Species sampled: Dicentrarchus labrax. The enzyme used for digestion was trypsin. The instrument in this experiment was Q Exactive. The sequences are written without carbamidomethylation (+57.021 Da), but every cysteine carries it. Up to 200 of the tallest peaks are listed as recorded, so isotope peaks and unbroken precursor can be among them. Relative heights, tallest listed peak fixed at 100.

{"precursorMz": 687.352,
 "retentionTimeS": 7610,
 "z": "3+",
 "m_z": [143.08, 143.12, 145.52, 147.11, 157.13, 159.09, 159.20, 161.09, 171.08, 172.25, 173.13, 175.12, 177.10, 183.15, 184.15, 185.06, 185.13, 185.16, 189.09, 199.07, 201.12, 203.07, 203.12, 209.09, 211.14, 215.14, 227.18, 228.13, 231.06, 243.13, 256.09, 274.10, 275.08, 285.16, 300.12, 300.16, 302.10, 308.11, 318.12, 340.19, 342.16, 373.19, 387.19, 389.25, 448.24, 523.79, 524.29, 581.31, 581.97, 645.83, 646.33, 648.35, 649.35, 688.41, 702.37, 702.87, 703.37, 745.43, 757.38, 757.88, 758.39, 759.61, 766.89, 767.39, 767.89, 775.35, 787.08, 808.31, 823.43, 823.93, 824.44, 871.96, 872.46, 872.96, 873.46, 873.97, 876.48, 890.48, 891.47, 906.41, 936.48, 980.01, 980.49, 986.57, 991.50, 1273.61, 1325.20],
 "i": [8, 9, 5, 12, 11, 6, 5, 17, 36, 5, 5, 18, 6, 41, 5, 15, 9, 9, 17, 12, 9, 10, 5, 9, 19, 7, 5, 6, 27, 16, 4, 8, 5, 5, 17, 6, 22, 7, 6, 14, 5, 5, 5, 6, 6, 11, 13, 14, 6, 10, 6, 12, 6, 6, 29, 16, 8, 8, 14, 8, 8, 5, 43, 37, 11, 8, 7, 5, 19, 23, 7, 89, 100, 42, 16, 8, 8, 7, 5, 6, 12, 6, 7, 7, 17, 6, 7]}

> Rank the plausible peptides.
TSEPIEIEDRLESLICR [confident, 99%]

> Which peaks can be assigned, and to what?
872.46 is y14++ M+1; 871.96 is y14++; 766.89 is y12++; 872.96 is y14++ M+2; 183.15 is internal-PI-CO; 767.39 is y12++ M+1; 171.08 is b2-H2O+; 702.37 is y11++; 823.93 is y13++ M+1; 823.43 is y13++; 211.14 is internal-PI; 175.12 is y1+; 161.09 is a2+; 189.09 is b2+; 300.12 is b3-H2O+; 243.13 is internal-IE; 873.46 is y14++ M+3; 702.87 is y11++ M+1; 581.31 is y9++; 340.19 is internal-EPI; 524.29 is y8++ M+1; 648.35 is y5+; 936.48 is y15++; 523.79 is y8++; 767.89 is y12++ M+2; 645.83 is y10++; 201.12 is internal-SL; 703.37 is y11++ M+2; 824.44 is y13++ M+2; 890.48 is y7+; 215.14 is internal-IE-CO; 448.24 is y3+; 646.33 is y10++ M+1; 1273.61 is y10-NH3+; 649.35 is y5+ M+1; 227.18 is internal-LI; 891.47 is y7+ M+1; 173.13 is internal-SL-CO; 184.15 is internal-PI-CO M+1